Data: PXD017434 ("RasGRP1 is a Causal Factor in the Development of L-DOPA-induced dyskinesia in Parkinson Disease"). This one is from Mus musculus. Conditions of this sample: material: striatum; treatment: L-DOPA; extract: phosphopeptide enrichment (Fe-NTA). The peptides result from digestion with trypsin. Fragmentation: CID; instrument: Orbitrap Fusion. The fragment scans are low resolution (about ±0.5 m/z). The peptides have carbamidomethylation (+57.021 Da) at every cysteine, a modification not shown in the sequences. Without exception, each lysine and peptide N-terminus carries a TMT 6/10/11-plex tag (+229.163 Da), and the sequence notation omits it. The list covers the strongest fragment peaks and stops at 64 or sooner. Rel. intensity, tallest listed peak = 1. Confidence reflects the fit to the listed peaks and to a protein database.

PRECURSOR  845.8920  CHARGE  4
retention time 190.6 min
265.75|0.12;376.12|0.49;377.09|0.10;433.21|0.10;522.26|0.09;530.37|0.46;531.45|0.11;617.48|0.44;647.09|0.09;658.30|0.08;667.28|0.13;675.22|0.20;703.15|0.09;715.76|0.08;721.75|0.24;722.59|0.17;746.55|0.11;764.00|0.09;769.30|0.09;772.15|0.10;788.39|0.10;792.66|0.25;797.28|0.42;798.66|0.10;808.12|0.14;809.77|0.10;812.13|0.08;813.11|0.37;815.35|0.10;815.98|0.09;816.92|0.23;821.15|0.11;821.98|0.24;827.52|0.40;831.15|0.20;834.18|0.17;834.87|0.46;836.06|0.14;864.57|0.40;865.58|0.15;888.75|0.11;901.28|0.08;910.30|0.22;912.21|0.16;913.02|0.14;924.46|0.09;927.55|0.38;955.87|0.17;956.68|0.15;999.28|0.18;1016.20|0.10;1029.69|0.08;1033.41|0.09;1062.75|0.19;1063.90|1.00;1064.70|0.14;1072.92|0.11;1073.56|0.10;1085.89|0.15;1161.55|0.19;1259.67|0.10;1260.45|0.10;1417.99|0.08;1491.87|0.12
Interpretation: GYS[+79.9663]YFTGSSPPLSPSTPSES[+79.9663]PTFSPGK
Assignment confidence: unlikely, 20%
Competing matches: GY[+79.9663]SYFTGSSPPLSPSTPSES[+79.9663]PTFSPGK (unlikely, 10%); GYSYFTGSS[+79.9663]PPLSPSTPSES[+79.9663]PTFSPGK (unlikely, 10%); GYSYFTGSSPPLS[+79.9663]PSTPSES[+79.9663]PTFSPGK (unlikely, 5%)
The site of the modification is ambiguous.
Measured neutral mass: 3379.539 Da
Ions assigned for the leading candidate: y_3++ at 265.75; y_1+ at 376.12; y_1+ isotope at 377.09; y_2+ or y_6++ at 433.21; y_3+ at 530.37; y_3+ isotope at 531.45; y_4+ at 617.48; y_5-H2O+ at 746.55; y_13++ at 815.98; b_13++ at 827.52; y_14++ at 864.57; b_5+ at 927.55; b_9+ at 1259.67